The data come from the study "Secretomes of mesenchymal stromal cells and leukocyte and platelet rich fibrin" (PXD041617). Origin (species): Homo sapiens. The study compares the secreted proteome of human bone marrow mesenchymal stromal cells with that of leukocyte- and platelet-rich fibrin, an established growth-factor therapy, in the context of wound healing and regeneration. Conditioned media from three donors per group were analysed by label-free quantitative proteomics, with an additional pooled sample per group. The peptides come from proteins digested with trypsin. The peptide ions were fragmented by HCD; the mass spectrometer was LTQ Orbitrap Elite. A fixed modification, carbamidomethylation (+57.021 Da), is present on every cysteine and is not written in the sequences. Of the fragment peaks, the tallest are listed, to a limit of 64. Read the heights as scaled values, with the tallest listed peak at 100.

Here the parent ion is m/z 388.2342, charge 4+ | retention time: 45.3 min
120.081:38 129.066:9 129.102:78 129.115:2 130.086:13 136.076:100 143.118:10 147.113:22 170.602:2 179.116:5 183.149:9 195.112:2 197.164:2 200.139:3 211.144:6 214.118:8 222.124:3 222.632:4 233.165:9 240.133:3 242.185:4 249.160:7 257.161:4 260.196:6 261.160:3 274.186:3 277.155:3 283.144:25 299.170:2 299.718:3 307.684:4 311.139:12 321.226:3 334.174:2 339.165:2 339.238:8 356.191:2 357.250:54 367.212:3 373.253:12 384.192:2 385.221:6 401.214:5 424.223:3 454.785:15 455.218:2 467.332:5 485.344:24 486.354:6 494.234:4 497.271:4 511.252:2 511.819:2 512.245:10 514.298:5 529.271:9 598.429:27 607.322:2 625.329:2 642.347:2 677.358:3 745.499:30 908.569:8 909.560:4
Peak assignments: y1 +K = 147.113; y2 +L = 260.196; y3 +P = 357.250; y4 +K = 485.344; y5 +I = 598.429; y5 2+ = 299.718; y6 +F = 745.499; y6 2+ = 373.253; y7 +Y = 908.569; y7 2+ = 454.785; b2 +GA = 129.066; b3 +K = 257.161; b4 +Q = 385.221; b6 +SG = 529.271; y1-H2O = 129.102; y1-NH3 = 130.086; y2-H2O = 242.185; y3-H2O = 339.238; y4-H2O = 467.332; b3-NH3 = 240.133; b3-H2O 2+ = 120.081; b4-H2O = 367.212; b6-NH3 = 512.245; b7-NH3 = 625.329; internal-PL-CO = 183.149; internal-AK = 200.139; internal-PL = 211.144; internal-FI-CO = 233.165; internal-LY-CO = 249.160; internal-FI = 261.160; internal-LY = 277.155; internal-YF-CO = 283.144; internal-YF = 311.139; internal-GLY = 334.174; internal-KQSG = 401.214; internal-LYF = 424.223; imm. Y = 136.076
Top hit: GAKQSGLYFIKPLK
Estimated confidence: 99%
Theoretical neutral mass: 1548.9028 Da
Precursor mass error: +3.2 ppm
Backbone bonds with an ion: 11 of 13
Species: Homo sapiens